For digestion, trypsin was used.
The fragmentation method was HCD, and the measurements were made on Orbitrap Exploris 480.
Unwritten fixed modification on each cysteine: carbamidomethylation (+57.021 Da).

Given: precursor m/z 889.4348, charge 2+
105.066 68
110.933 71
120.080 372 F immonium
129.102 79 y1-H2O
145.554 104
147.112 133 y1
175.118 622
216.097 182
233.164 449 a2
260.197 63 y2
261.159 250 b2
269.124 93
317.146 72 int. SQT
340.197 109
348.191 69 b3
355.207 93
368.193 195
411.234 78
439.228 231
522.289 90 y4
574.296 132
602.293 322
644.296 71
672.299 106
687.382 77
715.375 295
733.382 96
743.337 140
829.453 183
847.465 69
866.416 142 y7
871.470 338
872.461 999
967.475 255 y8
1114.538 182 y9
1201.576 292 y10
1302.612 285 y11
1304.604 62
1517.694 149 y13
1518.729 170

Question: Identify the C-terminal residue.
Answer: Residue: lysine (K).

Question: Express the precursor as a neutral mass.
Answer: The neutral mass is 1776.855 Da, from (m/z − 1.00728) × 2.

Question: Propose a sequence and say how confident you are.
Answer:
#1 FLSQTSFTSQEDFIK | 0.99

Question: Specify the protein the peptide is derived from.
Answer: Acetyl-CoA synthetase (DWX27_22210, A0A3E4KXC3, Bacteroides intestinalis), residues 5 to 19 (shared; other genes: 2).

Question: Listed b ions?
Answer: b2 and b3.

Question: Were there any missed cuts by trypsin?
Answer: No site was missed.